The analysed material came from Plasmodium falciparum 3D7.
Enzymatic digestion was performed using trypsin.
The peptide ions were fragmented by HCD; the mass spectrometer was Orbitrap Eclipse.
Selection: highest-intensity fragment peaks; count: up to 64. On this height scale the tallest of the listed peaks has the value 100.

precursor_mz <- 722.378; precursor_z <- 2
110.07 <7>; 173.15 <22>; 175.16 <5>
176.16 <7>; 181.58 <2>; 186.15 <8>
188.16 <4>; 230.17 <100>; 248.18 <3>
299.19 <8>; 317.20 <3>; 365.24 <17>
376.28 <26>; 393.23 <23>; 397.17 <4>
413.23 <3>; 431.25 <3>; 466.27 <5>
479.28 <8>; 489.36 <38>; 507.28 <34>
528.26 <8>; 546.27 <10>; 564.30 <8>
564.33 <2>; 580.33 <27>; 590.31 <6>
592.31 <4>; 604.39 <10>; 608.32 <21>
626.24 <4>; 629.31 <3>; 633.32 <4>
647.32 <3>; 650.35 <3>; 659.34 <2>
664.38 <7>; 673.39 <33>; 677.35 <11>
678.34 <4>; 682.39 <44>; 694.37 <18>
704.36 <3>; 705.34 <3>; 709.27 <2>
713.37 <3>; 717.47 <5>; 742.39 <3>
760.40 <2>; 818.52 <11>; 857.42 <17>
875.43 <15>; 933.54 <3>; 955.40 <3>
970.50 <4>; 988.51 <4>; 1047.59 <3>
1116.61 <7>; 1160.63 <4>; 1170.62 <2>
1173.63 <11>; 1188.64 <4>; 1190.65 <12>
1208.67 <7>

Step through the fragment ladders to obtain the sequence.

The precursor is at m/z 722.378, its charge is 2+, and its neutral mass is 1442.741 Da.

y ladder as read from the C-terminus, with water plus a proton (19.018) as the base:
y1 376.28: +357.26 = K(+229.16)
y2 489.36: +113.08 = L/I
y3 604.39: +115.03 = D
y4 717.47: +113.08 = L/I
y5 818.52: +101.05 = T
y6 933.54: +115.02 = D
y7 1047.59: +114.05 = N
Gap from the last y ion to MH+: 396.16 = S(+79.97) with the terminal +229.16

The b ladder begins at 1.007 (a proton) and is read from the N-terminus:
b1 397.17: +396.16 = S(+79.97) with the terminal +229.16
b3 626.24: +229.07 = maybe D + N; order not shown
b? 955.40: +329.16 = a gap that this step does not resolve
Step from the final b ion to the whole peptide (MH+ - H2O): 470.34 = maybe K(+229.16) + L/I; order not shown

The peptide in the match is [TMT6plex]-S[Phospho]NDTLDIK[TMT6plex], at 1442.742 Da by calculation. Note that the steps do not separate L from I.

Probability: 0.99
Peak annotations: {"y1+": 376.28, "y2+": 489.36, "y3+": 604.39, "y4+": 717.47, "y5+": 818.52, "y6+": 933.54, "y7+": 1047.59, "b1+": 397.17, "b3+": 626.24, "b6+": 955.40, "b2-H3PO4+": 413.23, "b3-H3PO4+": 528.26, "b4-H3PO4+": 629.31, "b4-H2O+": 709.27, "b5-H3PO4+": 742.39, "b6-H3PO4+": 857.42, "b7-H3PO4+": 970.50, "prec-H3PO4++": 673.39, "prec-H2O++": 713.37, "tag ion": 230.17}